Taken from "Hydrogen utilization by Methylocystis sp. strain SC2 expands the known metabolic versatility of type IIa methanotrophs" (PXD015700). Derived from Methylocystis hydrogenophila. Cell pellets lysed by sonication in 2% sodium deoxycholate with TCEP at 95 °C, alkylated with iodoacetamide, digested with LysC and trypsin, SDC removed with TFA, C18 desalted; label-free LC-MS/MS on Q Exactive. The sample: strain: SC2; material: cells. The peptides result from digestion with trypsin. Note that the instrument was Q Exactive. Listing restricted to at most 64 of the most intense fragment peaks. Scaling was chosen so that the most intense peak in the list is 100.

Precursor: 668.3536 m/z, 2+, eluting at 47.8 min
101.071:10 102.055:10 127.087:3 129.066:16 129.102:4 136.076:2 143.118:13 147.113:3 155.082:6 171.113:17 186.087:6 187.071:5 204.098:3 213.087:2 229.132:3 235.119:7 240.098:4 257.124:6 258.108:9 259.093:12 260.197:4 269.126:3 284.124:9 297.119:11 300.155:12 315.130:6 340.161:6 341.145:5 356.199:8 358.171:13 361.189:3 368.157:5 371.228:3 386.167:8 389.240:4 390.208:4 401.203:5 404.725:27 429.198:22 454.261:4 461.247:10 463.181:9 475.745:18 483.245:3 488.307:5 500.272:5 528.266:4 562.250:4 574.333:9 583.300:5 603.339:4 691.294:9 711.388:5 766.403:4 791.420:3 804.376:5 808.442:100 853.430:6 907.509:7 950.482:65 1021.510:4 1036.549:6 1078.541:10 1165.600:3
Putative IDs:
1) GLEEVPHLAASGR	99%
Modified residues: none; Precursor error: -1.2 ppm; Intensity explained: 49%
What each peak is:
m/z 390.208: y4
m/z 461.247: y5
m/z 574.333: y6
m/z 711.388: y7
m/z 356.199: y7^2
m/z 808.442: y8
m/z 404.725: y8^2
m/z 907.509: y9
m/z 454.261: y9^2
m/z 1036.549: y10
m/z 1165.600: y11
m/z 583.300: y11^2
m/z 171.113: b2
m/z 300.155: b3
m/z 429.198: b4
m/z 528.266: b5
m/z 791.420: y8-NH3
m/z 500.272: b10-H2O^2
m/z 143.118: a2
m/z 401.203: a4
m/z 235.119: int PH
m/z 259.093: int EE
m/z 102.055: immonium E